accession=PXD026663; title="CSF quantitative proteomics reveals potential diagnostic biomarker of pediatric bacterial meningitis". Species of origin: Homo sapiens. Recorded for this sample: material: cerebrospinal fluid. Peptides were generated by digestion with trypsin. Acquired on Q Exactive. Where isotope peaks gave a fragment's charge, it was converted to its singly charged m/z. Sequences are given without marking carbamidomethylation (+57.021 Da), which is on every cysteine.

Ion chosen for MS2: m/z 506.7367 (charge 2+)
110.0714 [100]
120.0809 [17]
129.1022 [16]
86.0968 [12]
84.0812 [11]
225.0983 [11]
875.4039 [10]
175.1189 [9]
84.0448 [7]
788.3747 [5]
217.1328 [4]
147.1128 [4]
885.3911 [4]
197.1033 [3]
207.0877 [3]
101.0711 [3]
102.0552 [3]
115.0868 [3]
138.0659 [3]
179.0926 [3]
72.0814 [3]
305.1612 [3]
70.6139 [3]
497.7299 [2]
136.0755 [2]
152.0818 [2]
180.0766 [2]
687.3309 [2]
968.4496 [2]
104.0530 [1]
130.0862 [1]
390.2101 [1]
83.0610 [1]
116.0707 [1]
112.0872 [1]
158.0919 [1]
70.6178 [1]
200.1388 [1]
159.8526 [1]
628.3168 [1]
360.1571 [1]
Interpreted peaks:
mz,ion
175.1189,y1 +R
687.3309,y5
788.3747,y6 +T
875.4039,y7 +S
225.0983,b2 +HS
158.0919,y1-NH3
305.1612,y2-NH3
207.0877,b2-H2O
197.1033,a2
497.7299,precursor-H2O 2+
104.0530,imm(M)
110.0714,imm(H)
112.0872,imm(R-NH3)
120.0809,imm(F)
Sequence: HSTSMFFR
Match confidence: 99%
Monoisotopic mass: 1011.4596 Da | Precursor mass error: -0.8 ppm | Share of listed intensity explained: 64% | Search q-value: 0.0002 | Taxon: Homo sapiens | Neutral mass: 1011.459 Da